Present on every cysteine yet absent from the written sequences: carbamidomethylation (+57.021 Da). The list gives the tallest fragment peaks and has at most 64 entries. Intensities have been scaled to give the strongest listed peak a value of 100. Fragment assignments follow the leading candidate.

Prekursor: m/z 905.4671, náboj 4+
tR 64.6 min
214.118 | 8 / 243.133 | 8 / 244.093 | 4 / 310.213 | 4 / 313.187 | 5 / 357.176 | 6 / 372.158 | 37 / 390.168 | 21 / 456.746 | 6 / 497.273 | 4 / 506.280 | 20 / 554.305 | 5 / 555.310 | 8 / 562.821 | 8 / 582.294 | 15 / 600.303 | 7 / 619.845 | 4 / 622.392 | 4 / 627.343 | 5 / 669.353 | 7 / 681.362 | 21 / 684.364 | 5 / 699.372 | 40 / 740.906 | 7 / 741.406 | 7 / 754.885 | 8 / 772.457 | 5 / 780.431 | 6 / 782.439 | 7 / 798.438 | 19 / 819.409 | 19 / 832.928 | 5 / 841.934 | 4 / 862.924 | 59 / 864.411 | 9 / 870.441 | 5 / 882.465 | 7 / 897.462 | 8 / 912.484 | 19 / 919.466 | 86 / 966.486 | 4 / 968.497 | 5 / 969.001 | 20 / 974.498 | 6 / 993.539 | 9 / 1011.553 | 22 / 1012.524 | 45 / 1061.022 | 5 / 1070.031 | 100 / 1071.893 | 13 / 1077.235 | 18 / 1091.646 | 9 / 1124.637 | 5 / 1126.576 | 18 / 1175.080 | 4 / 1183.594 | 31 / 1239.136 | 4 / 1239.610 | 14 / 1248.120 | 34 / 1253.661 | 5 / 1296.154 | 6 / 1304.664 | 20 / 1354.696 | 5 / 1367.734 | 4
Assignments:
772.457 → y6+
754.885 → y12++
819.409 → y13++ +E
862.924 → y14++ +S
919.466 → y15++ +L
969.001 → y16++ +V
1012.524 → y17++ +S
1070.031 → y18++ +D
1126.576 → y19++ +L
1183.594 → y20++ +N
1248.120 → y21++ +E
1304.664 → y22++ +L
1077.235 → y28+++
243.133 → b2+ +EL
390.168 → b3+ +M[+15.9949]
600.303 → b5+ +PL
699.372 → b6+ +V
798.438 → b7+ +V
912.484 → b8+ +N
1011.553 → b9+ +V
1124.637 → b10+ +L
1367.734 → b12+ +EN
1061.022 → y18-H2O++
1175.080 → y20-NH3++
1239.610 → y21-NH3++
1296.154 → y22-NH3++
372.158 → b3-H2O+
582.294 → b5-H2O+
681.362 → b6-H2O+
780.431 → b7-H2O+
993.539 → b9-H2O+
214.118 → VN internal
244.093 → EN internal
310.213 → PLV internal
313.187 → VVN internal
357.176 → LEN internal
622.392 → PLVVNV internal
Potential peptides:
#1 ELM[+15.9949]PLVVNVLENLDSVLSENQEHEVELELLR, 99%
Modified residues: oxidation on M3 | Calculated mass: 3617.8498 Da | Share of listed intensity explained: 80% | Bonds covered: 18 of 30 | Organism: Homo sapiens

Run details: Sample source (organism): Homo sapiens. The proteins were cleaved with trypsin. The technique used to fragment the peptides was HCD.